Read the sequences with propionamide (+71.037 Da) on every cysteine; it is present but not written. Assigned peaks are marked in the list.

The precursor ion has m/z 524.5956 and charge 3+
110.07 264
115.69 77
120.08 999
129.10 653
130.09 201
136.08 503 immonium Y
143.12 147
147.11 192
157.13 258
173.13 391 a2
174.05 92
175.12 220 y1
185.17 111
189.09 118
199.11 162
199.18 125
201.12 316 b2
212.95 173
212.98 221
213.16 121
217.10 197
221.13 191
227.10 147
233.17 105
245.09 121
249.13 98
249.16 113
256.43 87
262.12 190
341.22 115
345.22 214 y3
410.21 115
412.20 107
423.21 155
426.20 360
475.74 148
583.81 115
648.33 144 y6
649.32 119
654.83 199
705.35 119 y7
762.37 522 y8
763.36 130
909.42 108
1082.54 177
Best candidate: ISVYSIM[Oxidation]GGSTDGLR
Chance of being right: 0.99
Theoretical neutral mass: 1570.7661 Da
Precursor error: -0.7 ppm
Bonds covered: 6 of 14
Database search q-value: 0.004
Protein's organism: Bos taurus
Neutral mass: 1570.765 Da
Residues the ladder does not order: I1-S2, V3-M7, S10-D12, G13-L14

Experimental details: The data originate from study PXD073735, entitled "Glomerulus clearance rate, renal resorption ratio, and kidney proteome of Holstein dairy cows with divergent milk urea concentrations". Species of origin: Bos taurus. Recorded for this sample: strain: German Holstein; material: kidney cortex and medulla; medium: total mixed ration, 15% crude protein. Digestion: trypsin. The peptides were measured on Q Exactive HF.